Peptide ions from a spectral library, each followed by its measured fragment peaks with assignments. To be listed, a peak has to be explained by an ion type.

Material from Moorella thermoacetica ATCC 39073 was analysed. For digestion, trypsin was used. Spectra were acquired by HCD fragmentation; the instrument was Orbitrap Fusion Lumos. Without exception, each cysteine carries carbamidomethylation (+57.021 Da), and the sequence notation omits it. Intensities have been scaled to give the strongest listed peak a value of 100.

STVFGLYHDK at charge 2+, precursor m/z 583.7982
[110.072]=20 [imm. H] [120.081]=28 [imm. F] [129.103]=24 [y1-18] [130.087]=9 [y1-17] [136.076]=28 [imm. Y] [147.113]=14 [y1]
[161.092]=18 [a2] [171.076]=19 [b2-18] [189.087]=24 [b2] [270.145]=43 [b3-18] [304.165]=10 [int VFG] [399.200]=35 [y3]
[440.223]=11 [y7^2+] [562.263]=26 [y4] [675.349]=11 [y5] [732.370]=70 [y6] [861.428]=8 [y7-18] [879.437]=100 [y7]
[978.505]=28 [y8]
Estimated probability: 0.99

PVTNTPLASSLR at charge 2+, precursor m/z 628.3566
[169.134]=59 [a2] [175.119]=17 [y1] [183.113]=26 [int VT-18] [197.129]=30 [b2] [201.124]=5 [int VT] [216.097]=8 [int TN]
[298.176]=11 [b3] [372.228]=5 [y7^2+] [412.222]=6 [b4] [462.271]=5 [y4] [495.259]=6 [b5-18] [496.240]=5 [b5-17]
[533.310]=5 [y5] [592.313]=6 [b6-18] [619.844]=5 [p-17^2+] [743.442]=89 [y7] [844.492]=19 [y8] [958.534]=30 [y9]
[1041.575]=9 [y10-18] [1042.557]=9 [y10-17] [1059.581]=100 [y10] [1158.653]=14 [y11]
Estimated probability: 0.99